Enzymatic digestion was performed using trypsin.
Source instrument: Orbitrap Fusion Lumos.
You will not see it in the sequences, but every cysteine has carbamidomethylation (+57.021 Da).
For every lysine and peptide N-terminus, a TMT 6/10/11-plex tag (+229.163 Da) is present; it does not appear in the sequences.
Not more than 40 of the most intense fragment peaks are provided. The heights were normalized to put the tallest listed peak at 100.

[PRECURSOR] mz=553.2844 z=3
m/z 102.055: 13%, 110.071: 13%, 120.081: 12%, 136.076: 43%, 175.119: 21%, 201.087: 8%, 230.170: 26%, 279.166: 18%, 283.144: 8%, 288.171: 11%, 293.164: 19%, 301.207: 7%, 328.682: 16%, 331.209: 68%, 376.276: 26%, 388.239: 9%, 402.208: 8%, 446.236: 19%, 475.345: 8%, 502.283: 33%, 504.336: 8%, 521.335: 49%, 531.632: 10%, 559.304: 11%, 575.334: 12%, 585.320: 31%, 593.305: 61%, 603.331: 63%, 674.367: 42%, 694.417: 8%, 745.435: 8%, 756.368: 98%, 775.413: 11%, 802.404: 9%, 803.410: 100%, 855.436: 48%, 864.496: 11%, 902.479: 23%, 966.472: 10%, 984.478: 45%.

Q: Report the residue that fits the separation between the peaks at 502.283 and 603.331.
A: A difference of 101.048 is observed; it matches threonine (T), residue mass 101.048.

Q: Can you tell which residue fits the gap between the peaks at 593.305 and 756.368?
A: The gap amounts to 163.063; the matching residue is tyrosine (Y) at residue mass 163.063.

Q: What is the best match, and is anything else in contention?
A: ASNTAEVYFDGVR [confident, 99%]

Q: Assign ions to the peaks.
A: imm(E) 102.055 | imm(F) 120.081 | imm(Y) 136.076 | y1 175.119 | AE internal 201.087 | intact tag 230.170 | b1 301.207 | y3 331.209 | b2 388.239 | y4 446.236 | b3 502.283 | a4 575.334 | b4-18 585.320 | y5 593.305 | b4 603.331 | b5 674.367 | y6 756.368 | a6 775.413 | b6 803.410 | y7 855.436 | b7 902.479 | y8-18 966.472 | y8 984.478